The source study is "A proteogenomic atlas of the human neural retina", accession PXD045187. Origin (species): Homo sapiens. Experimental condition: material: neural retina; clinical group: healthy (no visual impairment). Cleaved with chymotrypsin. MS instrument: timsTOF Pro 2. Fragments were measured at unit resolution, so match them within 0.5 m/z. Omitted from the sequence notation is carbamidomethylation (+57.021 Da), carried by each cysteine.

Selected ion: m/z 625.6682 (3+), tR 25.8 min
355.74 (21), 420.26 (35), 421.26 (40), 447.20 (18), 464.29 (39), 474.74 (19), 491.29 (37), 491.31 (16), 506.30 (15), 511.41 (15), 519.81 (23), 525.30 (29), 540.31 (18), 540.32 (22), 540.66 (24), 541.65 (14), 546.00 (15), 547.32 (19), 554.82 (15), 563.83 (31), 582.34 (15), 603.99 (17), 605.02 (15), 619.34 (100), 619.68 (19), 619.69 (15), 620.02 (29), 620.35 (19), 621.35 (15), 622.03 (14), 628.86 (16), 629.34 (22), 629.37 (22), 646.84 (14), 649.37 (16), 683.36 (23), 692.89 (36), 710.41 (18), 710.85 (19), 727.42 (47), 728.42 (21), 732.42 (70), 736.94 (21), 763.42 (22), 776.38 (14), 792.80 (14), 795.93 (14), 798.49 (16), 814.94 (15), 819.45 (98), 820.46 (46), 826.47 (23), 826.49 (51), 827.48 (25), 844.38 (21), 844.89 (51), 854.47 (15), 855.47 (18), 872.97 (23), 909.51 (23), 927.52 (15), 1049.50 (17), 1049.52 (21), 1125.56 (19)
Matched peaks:
y5 619.34
y7 819.45
y6 732.42
b8 826.49
b7 727.42
y7 iso1 820.46
b9++ 464.29
y4 491.29
b13++ 692.89
y3 420.26
y9++ 525.30
b8 iso1 827.48
b10-H2O++ 519.81
b9-H2O 909.51
b12++ 629.34
y9 1049.52
b11-H2O 1125.56
y8++ 474.74
b7-NH3 710.41
b9 927.52
y12++ 646.84
Plausible peptides:
#1 KVNQIGSVTESIQACKL | 0.50
#2 KVNQIGSVTESLQACKL | 0.50
The I/L forms fit the peaks equally well.
Precursor neutral mass: 1873.983 Da